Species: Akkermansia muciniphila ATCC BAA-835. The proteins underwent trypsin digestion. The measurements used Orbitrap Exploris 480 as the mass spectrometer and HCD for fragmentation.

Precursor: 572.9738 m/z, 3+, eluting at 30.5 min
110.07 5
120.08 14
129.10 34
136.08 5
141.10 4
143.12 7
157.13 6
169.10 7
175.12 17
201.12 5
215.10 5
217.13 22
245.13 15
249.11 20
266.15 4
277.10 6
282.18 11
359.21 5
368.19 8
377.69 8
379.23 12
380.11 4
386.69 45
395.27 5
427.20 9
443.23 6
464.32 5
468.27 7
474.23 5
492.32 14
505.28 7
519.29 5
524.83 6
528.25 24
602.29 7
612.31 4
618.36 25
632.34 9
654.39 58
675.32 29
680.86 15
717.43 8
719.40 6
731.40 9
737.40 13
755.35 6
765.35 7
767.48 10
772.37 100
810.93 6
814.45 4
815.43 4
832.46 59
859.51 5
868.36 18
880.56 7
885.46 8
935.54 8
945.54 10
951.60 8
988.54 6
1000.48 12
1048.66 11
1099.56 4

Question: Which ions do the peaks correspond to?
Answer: 110.07 [imm(H)], 120.08 [imm(F)], 175.12 [y1], 215.10 [int(VD)], 217.13 [int(PF-CO)], 245.13 [int(PF)], 377.69 [y6-H2O++], 386.69 [y6++], 427.20 [y3], 443.23 [y7++], 505.28 [b5], 528.25 [y4], 618.36 [b6], 675.32 [y5], 717.43 [b7], 755.35 [y6-NH3], 772.37 [y6], 814.45 [b8-H2O], 815.43 [b8-NH3], 832.46 [b8], 885.46 [y7], 945.54 [b9], 1000.48 [y8], 1099.56 [y9]

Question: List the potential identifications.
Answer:
* KFGATLVDIPFTHDR (prob. 99%)

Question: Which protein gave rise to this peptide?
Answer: Endoribonuclease YbeY (ybeY, B2UMF7), residues 147 to 161.